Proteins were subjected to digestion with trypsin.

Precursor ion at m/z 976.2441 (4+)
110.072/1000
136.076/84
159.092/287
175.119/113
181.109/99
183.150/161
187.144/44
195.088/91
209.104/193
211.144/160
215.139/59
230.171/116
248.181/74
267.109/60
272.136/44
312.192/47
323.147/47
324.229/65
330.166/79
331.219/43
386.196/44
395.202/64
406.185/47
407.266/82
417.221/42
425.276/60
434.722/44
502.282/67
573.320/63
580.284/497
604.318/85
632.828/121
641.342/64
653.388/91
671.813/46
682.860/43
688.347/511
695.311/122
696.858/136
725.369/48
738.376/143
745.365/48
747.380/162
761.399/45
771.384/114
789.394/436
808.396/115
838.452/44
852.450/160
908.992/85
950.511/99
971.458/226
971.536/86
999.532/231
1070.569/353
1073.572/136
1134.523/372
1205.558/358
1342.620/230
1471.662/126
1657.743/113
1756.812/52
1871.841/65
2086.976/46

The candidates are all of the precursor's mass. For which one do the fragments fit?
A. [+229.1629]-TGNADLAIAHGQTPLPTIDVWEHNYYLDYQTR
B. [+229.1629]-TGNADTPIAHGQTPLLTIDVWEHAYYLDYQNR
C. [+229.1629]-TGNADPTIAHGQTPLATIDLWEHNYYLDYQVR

B
Looking at matched b and y ions, we get 6 for A, 29 for B and 13 for C.

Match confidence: 99%
Peak labels: y1 175.119, y3 417.221, y4 580.284, y5 695.311, y6 808.396, y7 971.458, y8 1134.523, y9 1205.558, y10 1342.620, y10²⁺ 671.813, y11 1471.662, y12 1657.743, y13 1756.812, y14 1871.841, y18³⁺ 771.384, b1 331.219, b3 502.282, b4 573.320, b5 688.347, b6 789.394, b8 999.532, b9 1070.569, b10²⁺ 604.318, b11²⁺ 632.828, b12²⁺ 696.858, b13²⁺ 747.380, b15²⁺ 852.450, b16²⁺ 908.992, b19²⁺ 1073.572, y2-NH3 272.136, b13-H2O²⁺ 738.376, b17-H2O²⁺ 950.511, a6 761.399, a8 971.536, internal AH-CO 181.109, internal PI-CO 183.150, internal LT-CO 187.144, internal HG 195.088, internal AH 209.104, internal PI 211.144, internal LT 215.139, internal EH 267.109, internal TPI 312.192, internal HGQ 323.147, internal PLL 324.229, internal TID 330.166, internal TPLL 425.276, internal PLLTID 653.388, imm(H) 110.072, imm(Y) 136.076, imm(W) 159.092, whole tag 230.171